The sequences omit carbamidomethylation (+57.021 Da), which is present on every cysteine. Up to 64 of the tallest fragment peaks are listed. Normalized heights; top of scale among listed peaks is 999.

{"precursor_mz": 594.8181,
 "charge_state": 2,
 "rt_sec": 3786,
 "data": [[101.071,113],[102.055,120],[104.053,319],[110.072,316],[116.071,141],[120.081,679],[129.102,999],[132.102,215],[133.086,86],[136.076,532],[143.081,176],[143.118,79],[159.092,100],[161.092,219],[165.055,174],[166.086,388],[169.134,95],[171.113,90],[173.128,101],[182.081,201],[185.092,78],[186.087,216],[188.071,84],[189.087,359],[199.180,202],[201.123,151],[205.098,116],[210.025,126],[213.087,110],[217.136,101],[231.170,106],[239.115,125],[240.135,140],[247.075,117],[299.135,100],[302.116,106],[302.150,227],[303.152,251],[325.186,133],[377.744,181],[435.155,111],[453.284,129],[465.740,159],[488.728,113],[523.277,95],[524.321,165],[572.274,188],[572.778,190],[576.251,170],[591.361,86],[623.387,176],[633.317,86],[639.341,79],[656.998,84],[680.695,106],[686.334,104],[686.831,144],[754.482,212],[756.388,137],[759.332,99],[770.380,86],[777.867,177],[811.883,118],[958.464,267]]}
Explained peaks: [(132.10, "y1"), (231.17, "y2"), (754.48, "y7"), (377.74, "y7++"), (189.09, "b2"), (435.16, "b4"), (759.33, "b7"), (958.46, "b9"), (302.12, "b3-H2O"), (161.09, "a2"), (101.07, "imm(Q)"), (104.05, "imm(M)")]
Candidates, best first:
#1 STMDPVQKAVL (0.50)
#2 STMDPVQKAVI (0.50)
Neutral mass: 1187.622 Da

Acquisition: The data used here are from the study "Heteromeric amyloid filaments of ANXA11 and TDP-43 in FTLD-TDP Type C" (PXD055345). The biological material was derived from Homo sapiens. Protease: chymotrypsin. Data were collected with HCD fragmentation on Q Exactive Plus.